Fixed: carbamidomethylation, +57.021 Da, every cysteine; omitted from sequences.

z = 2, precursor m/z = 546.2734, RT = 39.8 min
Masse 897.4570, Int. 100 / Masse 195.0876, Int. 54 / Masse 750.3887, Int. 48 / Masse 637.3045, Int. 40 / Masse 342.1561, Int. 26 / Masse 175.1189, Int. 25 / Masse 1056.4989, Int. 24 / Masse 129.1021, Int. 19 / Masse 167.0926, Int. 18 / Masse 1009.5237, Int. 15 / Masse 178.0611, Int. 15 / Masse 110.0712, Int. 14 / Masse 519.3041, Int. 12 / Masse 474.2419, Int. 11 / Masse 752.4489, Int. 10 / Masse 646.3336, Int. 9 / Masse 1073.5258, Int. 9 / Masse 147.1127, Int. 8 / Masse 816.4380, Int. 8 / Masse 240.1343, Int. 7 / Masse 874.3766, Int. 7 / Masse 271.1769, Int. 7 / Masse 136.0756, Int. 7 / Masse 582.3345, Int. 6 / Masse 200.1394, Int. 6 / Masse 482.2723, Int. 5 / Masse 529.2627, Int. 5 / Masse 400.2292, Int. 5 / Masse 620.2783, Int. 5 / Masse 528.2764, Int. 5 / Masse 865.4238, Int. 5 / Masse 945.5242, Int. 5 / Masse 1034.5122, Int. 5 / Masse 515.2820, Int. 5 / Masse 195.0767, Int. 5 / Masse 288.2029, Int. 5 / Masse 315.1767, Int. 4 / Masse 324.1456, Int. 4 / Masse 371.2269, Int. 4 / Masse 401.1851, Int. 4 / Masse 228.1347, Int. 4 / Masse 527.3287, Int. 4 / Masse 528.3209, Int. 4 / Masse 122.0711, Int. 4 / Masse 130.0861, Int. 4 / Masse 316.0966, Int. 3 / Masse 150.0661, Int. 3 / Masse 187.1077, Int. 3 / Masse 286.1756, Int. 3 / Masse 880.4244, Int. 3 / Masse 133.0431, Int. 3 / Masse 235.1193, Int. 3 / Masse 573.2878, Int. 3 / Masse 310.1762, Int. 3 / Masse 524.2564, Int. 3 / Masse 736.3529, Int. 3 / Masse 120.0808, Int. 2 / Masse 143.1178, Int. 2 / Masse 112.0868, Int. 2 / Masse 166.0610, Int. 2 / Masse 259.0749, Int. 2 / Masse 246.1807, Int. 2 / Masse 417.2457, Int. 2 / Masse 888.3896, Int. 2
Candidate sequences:
* GHFIYGNQR (confidence 99%)
Mods: none
Chemical formula: C49H70N16O13
Theoretical neutral mass: 1090.5308 Da
Share of listed intensity explained: 57%
Bond coverage: 6 of 8
Precursor neutral mass: 1090.532 Da
Residues whose order the peaks leave open: G6-Q8
Ion assignments:
110.0712 → imm(H)
112.0868 → imm(R-NH3)
120.0808 → imm(F)
136.0756 → imm(Y)
167.0926 → a(2)
175.1189 → y(1)
195.0876 → b(2)
324.1456 → b(3)-H2O
342.1561 → b(3)
474.2419 → y(4)
620.2783 → y(5)-NH3
637.3045 → y(5)
750.3887 → y(6)
880.4244 → y(7)-NH3
897.4570 → y(7)
1034.5122 → y(8)

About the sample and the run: Digestion protease: trypsin. Measured on Orbitrap Exploris 480.